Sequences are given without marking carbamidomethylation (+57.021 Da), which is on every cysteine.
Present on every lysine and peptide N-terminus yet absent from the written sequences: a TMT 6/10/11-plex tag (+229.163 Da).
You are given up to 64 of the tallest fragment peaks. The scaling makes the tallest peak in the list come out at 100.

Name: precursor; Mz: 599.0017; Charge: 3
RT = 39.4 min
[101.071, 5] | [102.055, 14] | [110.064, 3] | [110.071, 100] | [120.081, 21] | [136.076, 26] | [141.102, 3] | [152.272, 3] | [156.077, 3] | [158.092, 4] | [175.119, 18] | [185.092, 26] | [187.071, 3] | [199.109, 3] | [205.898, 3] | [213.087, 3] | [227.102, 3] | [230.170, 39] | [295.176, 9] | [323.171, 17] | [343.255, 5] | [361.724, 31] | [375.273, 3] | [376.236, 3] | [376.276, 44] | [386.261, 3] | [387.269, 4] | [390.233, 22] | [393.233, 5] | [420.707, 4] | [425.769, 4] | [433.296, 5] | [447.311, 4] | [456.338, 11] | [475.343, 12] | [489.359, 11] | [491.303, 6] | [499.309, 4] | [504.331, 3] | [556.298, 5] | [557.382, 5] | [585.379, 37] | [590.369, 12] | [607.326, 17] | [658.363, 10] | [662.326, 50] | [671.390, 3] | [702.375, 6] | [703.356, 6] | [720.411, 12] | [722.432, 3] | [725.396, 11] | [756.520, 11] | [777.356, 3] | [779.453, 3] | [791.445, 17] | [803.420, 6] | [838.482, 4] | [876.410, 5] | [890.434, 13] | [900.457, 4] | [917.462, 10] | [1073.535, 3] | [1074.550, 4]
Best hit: LIEHGVNTAEDLVR - 99%
PTMs: only the fixed ones | Elemental formula: C75[13C]4H132N21[15N]O25 | Calculated monoisotopic mass: 1793.9839 Da | Mass error: -0.3 ppm | Matched intensity: 43% | Protein: Cytokine receptor-like factor 3 (CRLF3, Q8IUI8) | Taxon: Homo sapiens | Neutral mass: 1793.983 Da | Stretches of unproven order: A9-D11, L12-V13
Annotated peaks: 102.055 -> immonium E | 110.071 -> immonium H | 158.092 -> y1-NH3 | 175.119 -> y1 | 230.170 -> intact tag | 343.255 -> b1 | 361.724 -> b4(2+) | 387.269 -> y3 | 390.233 -> b5(2+) | 456.338 -> b2 | 557.382 -> a3 | 585.379 -> b3 | 702.375 -> y6 | 722.432 -> b4 | 779.453 -> b5 | 803.420 -> y7 | 917.462 -> y8

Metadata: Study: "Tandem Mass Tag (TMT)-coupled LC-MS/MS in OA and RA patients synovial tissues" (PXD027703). The sample analysed here came from Homo sapiens. Sample conditions: run type: fraction series; material: synovial tissue; mixed groups: rheumatoid arthritis pools and osteoarthritis pools; extract: high pH reversed-phase peptide fraction. Digestion of the proteins employed trypsin. Spectra were recorded on Q Exactive using HCD fragmentation.